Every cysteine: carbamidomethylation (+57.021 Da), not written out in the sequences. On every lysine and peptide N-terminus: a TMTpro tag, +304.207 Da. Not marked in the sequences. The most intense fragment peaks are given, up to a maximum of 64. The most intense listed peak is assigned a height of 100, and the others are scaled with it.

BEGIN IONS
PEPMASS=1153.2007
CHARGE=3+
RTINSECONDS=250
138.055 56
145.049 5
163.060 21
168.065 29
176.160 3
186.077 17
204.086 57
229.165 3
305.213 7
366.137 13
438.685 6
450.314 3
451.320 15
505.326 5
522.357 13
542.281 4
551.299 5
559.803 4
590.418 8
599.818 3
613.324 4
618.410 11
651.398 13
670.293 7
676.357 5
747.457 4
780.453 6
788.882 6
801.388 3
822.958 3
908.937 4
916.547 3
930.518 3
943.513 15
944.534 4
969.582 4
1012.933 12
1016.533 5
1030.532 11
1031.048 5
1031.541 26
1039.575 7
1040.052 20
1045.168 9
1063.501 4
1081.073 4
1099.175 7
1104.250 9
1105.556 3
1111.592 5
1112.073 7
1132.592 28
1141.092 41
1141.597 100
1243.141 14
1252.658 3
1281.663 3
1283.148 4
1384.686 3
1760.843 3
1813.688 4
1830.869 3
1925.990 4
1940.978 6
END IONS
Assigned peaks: {"y1+": 451.32, "y2+": 522.36, "y3+": 651.40, "y4+": 780.45, "y5+": 943.51, "y6+": 1030.53, "b2+": 505.33, "b3+": 618.41, "b4+": 747.46, "b6-H2O+": 930.52, "b9-H2O+": 1281.66, "a3+": 590.42, "HexNAc fragment oxonium": 138.06, "HexNAc-2H2O oxonium": 168.07, "HexNAc-H2O oxonium": 186.08, "HexNAc oxonium": 204.09, "HexHexNAc oxonium": 366.14, "Y0++": 1040.05, "Y1++": 1141.60, "Y2++": 1243.14, "cleaved tag": 305.21}
Interpretation: TVLEN[Glycan:HexNAc2Hex6]STSYEEAK
Estimated probability: 90%
Mods: an N-glycan of composition HexNAc2Hex6 on N5 | Intensity explained: 58% | Cleavages seen: 9 of 12 | Protein match: Acid ceramidase (ASAH1, Q13510) | Residues: 255-267 | Organism: Homo sapiens | Observed mass: 3456.580 Da | Residues whose order the peaks leave open: T1-V2, N5-T7

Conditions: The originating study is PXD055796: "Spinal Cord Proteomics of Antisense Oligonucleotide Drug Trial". Taxon: Homo sapiens. Recorded for this sample: run type: fraction series; material: spinal cord tissue; extract: high-pH reversed-phase peptide fraction; fraction: 54. Proteolysis was carried out with trypsin. Note that the data were acquired on Orbitrap Astral with HCD fragmentation.